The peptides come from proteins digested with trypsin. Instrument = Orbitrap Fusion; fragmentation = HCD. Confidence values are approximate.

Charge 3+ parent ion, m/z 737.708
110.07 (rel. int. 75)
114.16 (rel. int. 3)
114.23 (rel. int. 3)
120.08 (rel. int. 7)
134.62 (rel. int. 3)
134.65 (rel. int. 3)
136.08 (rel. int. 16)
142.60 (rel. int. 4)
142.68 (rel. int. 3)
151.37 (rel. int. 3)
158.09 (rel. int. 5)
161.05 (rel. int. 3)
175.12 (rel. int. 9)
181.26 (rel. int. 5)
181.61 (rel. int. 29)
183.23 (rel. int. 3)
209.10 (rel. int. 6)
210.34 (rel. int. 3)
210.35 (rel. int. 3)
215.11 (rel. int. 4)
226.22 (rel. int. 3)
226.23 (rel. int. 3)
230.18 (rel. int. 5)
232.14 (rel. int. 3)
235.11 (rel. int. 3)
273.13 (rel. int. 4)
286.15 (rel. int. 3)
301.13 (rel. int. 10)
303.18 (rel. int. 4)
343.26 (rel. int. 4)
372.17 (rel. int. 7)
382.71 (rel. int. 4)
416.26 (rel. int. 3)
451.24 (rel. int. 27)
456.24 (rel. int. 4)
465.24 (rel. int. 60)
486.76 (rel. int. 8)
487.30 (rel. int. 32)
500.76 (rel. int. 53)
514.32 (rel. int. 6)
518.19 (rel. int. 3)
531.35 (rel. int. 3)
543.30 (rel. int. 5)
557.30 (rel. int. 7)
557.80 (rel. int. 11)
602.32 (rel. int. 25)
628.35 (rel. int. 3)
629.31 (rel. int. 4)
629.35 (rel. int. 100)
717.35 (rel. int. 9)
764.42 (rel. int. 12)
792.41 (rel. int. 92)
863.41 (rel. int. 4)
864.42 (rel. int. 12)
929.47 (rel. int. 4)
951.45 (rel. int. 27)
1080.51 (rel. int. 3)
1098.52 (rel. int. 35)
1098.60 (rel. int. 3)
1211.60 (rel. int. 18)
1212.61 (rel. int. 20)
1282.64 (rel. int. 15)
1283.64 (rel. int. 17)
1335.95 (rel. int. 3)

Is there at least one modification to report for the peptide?
The answer is yes: a TMT 6/10/11-plex tag on the N-terminus.

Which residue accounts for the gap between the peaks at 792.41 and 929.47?
A difference of 137.06 is observed; it matches histidine (H), residue mass 137.06.

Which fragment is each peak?
175.12 (y1), 232.14 (y2), 303.18 (y3), 416.26 (y4), 487.30 (y5), 602.32 (y6), 717.35 (y7), 864.42 (y8), 951.45 (y9), 1098.52 (y10), 1211.60 (y11), 1282.64 (y12), 629.35 (b4), 792.41 (b5), 929.47 (b6), 465.24 (b6^2), 500.76 (b7^2), 557.30 (b8^2), 158.09 (y1-NH3), 215.11 (y2-NH3), 286.15 (y3-NH3), 1080.51 (y10-H2O), 456.24 (b6-H2O^2), 209.10 (int. HA), 235.11 (int. FS), 273.13 (int. YH-CO), 301.13 (int. YH), 372.17 (int. YHA), 110.07 (immonium H), 120.08 (immonium F), 136.08 (immonium Y), 1212.61 (y11 iso1), 1283.64 (y12 iso1)

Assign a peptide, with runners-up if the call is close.
[TMT6plex]-LGNDYHALFSFDDALAGR
How sure: high, 99%

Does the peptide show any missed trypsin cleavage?
Missed cleavages: none.

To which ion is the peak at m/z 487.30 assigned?
The peak at m/z 487.30 is assigned to y5, which represents the last 5 residues (ALAGR), charge 1+.

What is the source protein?
Peptidase B (pepB, P58473), residues 313 to 330.

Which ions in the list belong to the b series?
b4, b5, b6, b7 and b8.